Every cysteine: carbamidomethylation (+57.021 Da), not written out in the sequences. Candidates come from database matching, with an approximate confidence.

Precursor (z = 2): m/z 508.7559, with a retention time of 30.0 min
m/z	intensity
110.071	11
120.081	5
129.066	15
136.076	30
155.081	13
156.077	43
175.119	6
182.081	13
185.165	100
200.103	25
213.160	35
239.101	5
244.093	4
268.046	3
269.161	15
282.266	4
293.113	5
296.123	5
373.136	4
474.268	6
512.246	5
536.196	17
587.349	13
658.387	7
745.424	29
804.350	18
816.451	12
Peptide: VIYENEIH [almost certain, 98%]
Chemical formula: C46H69N11O15; Mass error: -0.2 ppm; Backbone bonds with an ion: 4 of 7; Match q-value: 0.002; Taxon: Sus scrofa; Peptide ends: one end was not made by the enzyme
Marked peaks: 110.071: imm H, 136.076: imm Y, 156.077: y1, 185.165: a2, 213.160: b2, 244.093: internal-EN, 269.161: y2, 293.113: internal-YE, 373.136: internal-ENE, 512.246: y4, 536.196: internal-YENE, 804.350: y6

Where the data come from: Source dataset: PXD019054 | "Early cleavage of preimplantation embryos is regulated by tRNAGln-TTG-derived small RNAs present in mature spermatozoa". The sample was taken from Sus scrofa domesticus. The study asks which proteins in porcine oocytes bind sperm-derived tRNA-Gln-TTG-derived small RNAs, which affect early cleavage of preimplantation embryos. Biotinylated RNAs (scrambled control, Gln-TTG tsRNAs, antisense) were used as baits in RNA pull-downs from pooled mature oocyte lysate, and bound proteins were identified by LC-MS/MS. Conditions of this sample: material: mature oocyte lysate; extract: RNA pull-down eluate. Protein digestion was performed with trypsin. The instrument in this experiment was Q Exactive HF.